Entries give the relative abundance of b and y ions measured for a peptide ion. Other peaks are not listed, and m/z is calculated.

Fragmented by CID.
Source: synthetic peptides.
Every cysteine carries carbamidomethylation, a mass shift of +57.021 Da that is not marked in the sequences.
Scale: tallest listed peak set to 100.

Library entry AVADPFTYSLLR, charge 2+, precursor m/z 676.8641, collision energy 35
242.150 4 b3
288.203 3 y2
357.177 23 b4
401.287 3 y3
450.253 1 y7(2+)
454.230 2 b5
488.319 12 y4
498.779 31 y8(2+)
556.293 13 y9(2+)
591.811 14 y10(2+)
601.298 4 b6
641.346 3 y11(2+)
651.382 11 y5
702.346 7 b7
752.430 8 y6
865.409 9 b8
899.499 5 y7
952.441 2 b9
996.551 100 y8
1065.525 2 b10
1111.578 21 y9
1178.609 4 b11
1182.615 44 y10

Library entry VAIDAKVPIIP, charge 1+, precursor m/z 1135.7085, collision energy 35
342.239 1 y3
399.224 1 b4
439.292 1 y4
470.261 1 b5
538.360 1 y5
598.356 5 b6
666.455 1 y6
697.424 38 b7
737.492 4 y7
794.477 1 b8
852.519 1 y8
907.561 6 b9
965.603 1 y9
1020.645 100 b10

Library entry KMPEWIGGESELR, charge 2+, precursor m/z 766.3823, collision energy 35
260.143 4 b2
288.203 11 y2
345.674 1 y6(2+)
357.195 2 b3
374.185 1 y7(2+)
393.204 1 b6(2+)
417.246 2 y3
430.727 1 y8(2+)
450.226 1 b8(2+)
486.238 4 b4
504.278 10 y4
514.747 2 b9(2+)
523.767 2 y9(2+)
558.263 1 b10(2+)
588.288 2 y10(2+)
622.784 1 b11(2+)
633.320 4 y5
636.815 100 y11(2+)
672.317 6 b5
679.326 2 b12(2+)
690.342 15 y6
702.335 64 y12(2+)
747.363 70 y7
785.401 7 b6
842.423 4 b7
860.447 35 y8
899.444 2 b8
1028.487 6 b9
1046.526 35 y9
1115.519 1 b10
1175.569 11 y10
1244.562 11 b11
1272.622 87 y11
1357.646 4 b12
1403.662 8 y12

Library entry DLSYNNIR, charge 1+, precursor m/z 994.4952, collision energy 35
288.203 1 y2
316.150 1 b3
402.246 1 y3
479.214 1 b4
516.289 1 y4
593.257 1 b5
679.352 2 y5
707.299 2 b6
766.384 4 y6
820.384 2 b7
879.468 100 y7

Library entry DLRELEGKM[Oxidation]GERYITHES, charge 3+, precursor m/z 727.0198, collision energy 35
229.118 1 b2
235.092 4 y2
237.103 1 y4(2+)
314.177 1 b5(2+)
372.151 39 y3
375.177 1 y6(2+)
385.219 4 b3
407.209 1 b7(2+)
453.227 7 y7(2+)
471.256 2 b8(2+)
473.199 16 y4
514.262 5 b4
546.259 5 y9(2+)
573.285 5 b10(2+)
586.283 9 y5
619.777 13 y10(2+)
637.806 20 b11(2+)
683.825 28 y11(2+)
712.335 29 y12(2+)
749.346 10 y6
756.389 33 b6
776.857 3 y13(2+)
797.388 17 b13(2+)
813.410 7 b7
833.399 9 y14(2+)
853.930 73 b14(2+)
897.920 10 y15(2+)
904.454 40 b15(2+)
905.448 19 y7
941.505 51 b8
972.983 100 b16(2+)
975.971 6 y16(2+)
1032.513 2 y17(2+)
1034.490 2 y8
1037.505 7 b17(2+)
1088.541 1 b9
1091.512 7 y9
1145.562 3 b10
1238.547 2 y10
1274.604 3 b11
1423.663 1 y12
1430.706 1 b12
1665.790 1 y14

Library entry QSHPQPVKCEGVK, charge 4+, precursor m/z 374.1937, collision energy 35
147.113 3 y1
152.105 1 y3(2+)
216.098 1 b2
240.795 1 y6(3+)
246.181 2 y2
273.818 1 y7(3+)
289.638 5 b5(2+)
296.642 9 y5(2+)
301.500 1 b8(3+)
303.203 5 y3
306.169 9 y8(3+)
338.164 4 b6(2+)
348.855 4 y9(3+)
353.157 19 b3
354.843 3 b9(3+)
360.689 6 y6(2+)
381.206 100 y10(3+)
397.857 2 b10(3+)
410.223 8 y7(2+)
416.865 2 b11(3+)
426.892 3 y11(3+)
432.245 6 y4
449.887 19 b12(3+)
450.210 19 b4
451.746 2 b8(2+)
455.903 12 y12(3+)
458.750 92 y8(2+)
571.305 9 y10(2+)
592.276 2 y5
596.282 1 b10(2+)
624.793 1 b11(2+)
674.327 1 b12(2+)
683.351 1 y12(2+)
720.371 2 y6
774.389 1 b7
819.439 1 y7
916.492 1 y8

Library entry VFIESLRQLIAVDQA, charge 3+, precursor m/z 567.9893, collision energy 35
218.114 1 y2
247.144 4 b2
333.140 14 y3
360.228 2 b3
423.248 9 b7(2+)
432.209 8 y4
487.277 19 b8(2+)
489.271 5 b4
503.246 21 y5
507.291 8 y9(2+)
543.819 100 b9(2+)
576.303 3 b5
600.361 45 b10(2+)
607.349 2 y11(2+)
616.330 12 y6
635.880 89 b11(2+)
671.870 7 y12(2+)
685.414 74 b12(2+)
689.387 5 b6
728.412 13 y13(2+)
729.414 6 y7
742.927 9 b13(2+)
801.946 1 y14(2+)
806.956 32 b14(2+)
845.488 3 b7
857.473 1 y8
973.547 4 b8
1086.631 5 b9
1199.715 2 b10
1270.752 2 b11
1369.820 1 b12